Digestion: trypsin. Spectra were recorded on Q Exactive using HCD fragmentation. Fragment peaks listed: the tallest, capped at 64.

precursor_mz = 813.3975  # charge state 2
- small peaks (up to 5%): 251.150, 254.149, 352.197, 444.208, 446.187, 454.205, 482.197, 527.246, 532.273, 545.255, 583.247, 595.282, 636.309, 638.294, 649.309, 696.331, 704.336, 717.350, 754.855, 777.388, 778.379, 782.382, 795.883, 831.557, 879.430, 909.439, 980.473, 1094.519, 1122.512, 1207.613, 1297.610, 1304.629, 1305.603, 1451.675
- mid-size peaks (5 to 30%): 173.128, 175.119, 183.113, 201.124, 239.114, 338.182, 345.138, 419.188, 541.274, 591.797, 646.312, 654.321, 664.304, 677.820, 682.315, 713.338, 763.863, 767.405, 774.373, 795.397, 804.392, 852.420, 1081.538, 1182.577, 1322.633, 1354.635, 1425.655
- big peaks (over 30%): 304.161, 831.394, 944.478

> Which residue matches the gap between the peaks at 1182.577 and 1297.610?
The interval measures 115.033 and matches aspartate (D), residue mass 115.027.

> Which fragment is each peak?
a2 at 173.128 | y1 at 175.119 | b2-18 at 183.113 | b2 at 201.124 | int. TH at 239.114 | int. HL at 251.150 | b3-18 at 254.149 | y2 at 304.161 | int. TAGD at 345.138 | int. THL at 352.197 | y3 at 419.188 | b5 at 444.208 | b6-18 at 527.246 | y4 at 532.273 | y10(2+) at 541.274 | b6 at 545.255 | y11(2+) at 591.797 | y5 at 646.312 | y12(2+) at 649.309 | a7 at 654.321 | b7-18 at 664.304 | y13(2+) at 677.820 | b7 at 682.315 | y14-18(2+) at 704.336 | y14(2+) at 713.338 | y6 at 717.350 | y15-18(2+) at 754.855 | y15(2+) at 763.863 | a8 at 767.405 | y7 at 774.373 | b8-18 at 777.388 | b8 at 795.397 | prec-18(2+) at 804.392 | y8 at 831.394 | b9 at 852.420 | b10 at 909.439 | y9 at 944.478 | b11 at 980.473 | y10 at 1081.538 | b12 at 1094.519 | y11 at 1182.577 | b13 at 1207.613 | y12 at 1297.610 | b14-18 at 1304.629 | b14-17 at 1305.603 | b14 at 1322.633 | y13 at 1354.635 | b15 at 1451.675

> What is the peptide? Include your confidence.
VTAGDTHLGGANIDER (prob. 0.99)

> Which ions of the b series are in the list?
b2, b5, b6, b7, b8, b9, b10, b11, b12, b13, b14 and b15.

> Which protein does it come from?
Chaperone protein DnaK (dnaK, O67118), residues 219 to 234.

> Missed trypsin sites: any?
Missed sites: 0.